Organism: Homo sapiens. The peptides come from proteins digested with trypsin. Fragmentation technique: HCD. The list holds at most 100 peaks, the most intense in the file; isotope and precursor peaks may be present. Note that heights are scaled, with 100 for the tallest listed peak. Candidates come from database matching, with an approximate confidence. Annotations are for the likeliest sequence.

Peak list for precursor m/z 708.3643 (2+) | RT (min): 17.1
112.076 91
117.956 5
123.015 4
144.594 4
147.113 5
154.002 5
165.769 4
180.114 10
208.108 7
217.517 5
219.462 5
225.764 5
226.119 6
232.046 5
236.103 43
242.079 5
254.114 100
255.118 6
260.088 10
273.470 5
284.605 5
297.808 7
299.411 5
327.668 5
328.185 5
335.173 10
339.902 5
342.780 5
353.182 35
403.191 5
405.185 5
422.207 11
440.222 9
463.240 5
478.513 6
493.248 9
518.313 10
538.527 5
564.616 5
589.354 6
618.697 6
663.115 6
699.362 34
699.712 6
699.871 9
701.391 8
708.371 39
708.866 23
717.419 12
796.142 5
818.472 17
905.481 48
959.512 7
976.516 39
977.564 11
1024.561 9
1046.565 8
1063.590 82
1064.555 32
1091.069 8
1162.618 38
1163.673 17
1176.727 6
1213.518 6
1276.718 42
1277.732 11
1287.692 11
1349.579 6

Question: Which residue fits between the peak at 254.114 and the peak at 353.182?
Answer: Subtraction gives 99.068, which matches the residue mass of valine (V) (99.068).

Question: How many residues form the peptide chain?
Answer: It has 13 residues.

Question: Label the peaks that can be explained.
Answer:
- b2, 254.114
- a1, 112.076
- y8, 905.481
- b2-H2O, 236.103
- precursor 2+, 708.371
- y9, 976.516
- y11, 1162.618
- b3, 353.182
- precursor-H2O 2+, 699.362
- b4-H2O, 422.207
- b3-H2O, 335.173
- b2 M+1, 255.118
- a2, 226.119
- y1, 147.113

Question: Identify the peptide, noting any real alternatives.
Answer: (ac)-PNVSASTQASRQK
Reliability: confident

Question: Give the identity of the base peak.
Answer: The ion observed at m/z 254.114 is b2. It represents the first 2 residues (PN), charge 1+.

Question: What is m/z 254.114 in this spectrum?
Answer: The peak at m/z 254.114 belongs to b2, i.e. the first 2 residues (PN), charge 1+.

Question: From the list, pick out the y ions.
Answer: y1, y8, y9 and y11.

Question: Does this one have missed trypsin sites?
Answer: 1; cleavage was missed after R11.